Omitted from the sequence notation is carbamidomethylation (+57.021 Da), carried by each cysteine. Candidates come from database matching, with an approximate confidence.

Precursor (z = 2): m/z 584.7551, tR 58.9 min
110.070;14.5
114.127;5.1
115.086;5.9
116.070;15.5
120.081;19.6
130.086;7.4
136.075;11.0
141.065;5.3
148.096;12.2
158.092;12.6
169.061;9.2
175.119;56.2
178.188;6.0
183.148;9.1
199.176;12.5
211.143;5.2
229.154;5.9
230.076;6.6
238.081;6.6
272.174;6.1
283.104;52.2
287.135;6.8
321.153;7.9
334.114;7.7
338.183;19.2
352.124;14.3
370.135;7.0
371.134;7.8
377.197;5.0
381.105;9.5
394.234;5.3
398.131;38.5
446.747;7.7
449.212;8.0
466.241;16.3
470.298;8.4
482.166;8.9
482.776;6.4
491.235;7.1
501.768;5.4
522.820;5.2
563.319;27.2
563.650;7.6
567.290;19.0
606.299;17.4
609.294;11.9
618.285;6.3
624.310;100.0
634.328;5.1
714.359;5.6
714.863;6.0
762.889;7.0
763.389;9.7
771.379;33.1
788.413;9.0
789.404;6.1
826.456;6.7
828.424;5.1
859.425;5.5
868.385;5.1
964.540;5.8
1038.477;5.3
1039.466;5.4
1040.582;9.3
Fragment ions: 175.12: y1; 338.18: y2; 466.24: y3; 567.29: y4; 624.31: y5; 771.38: y6; 169.06: b2; 283.10: b3; 398.13: b4; 158.09: y1-NH3; 321.15: y2-NH3; 449.21: y3-NH3; 606.30: y5-H2O; 1039.47: y9-H2O; 381.11: b4-NH3; 141.07: a2; 370.14: a4; 230.08: int ND; 287.14: int GTQ; 120.08: imm F; 136.08: imm Y
Candidate peptides:
1) [Gln->pyro-Glu]-QGNDFGTQYR [0.99]
Modified residues: cyclisation to pyroglutamate on the N-terminus
Calculated mass: 1167.4945 Da
Precursor mass error: +1.0 ppm
Bonds covered: 8 of 9
Residues whose order the peaks leave open: Q1-G2

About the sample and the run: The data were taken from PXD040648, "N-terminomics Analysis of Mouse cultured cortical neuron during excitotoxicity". The biological source of the sample is Mus musculus. Recorded for this sample: strain: C57BL/6; material: primary cortical neurons (embryonic, 7 days in vitro); medium: neurobasal medium with B27; extract: N-terminal peptide enrichment (TAILS); fraction: fraction 1. The enzyme used for digestion was trypsin. Instrument: LTQ Orbitrap (fragmentation by HCD).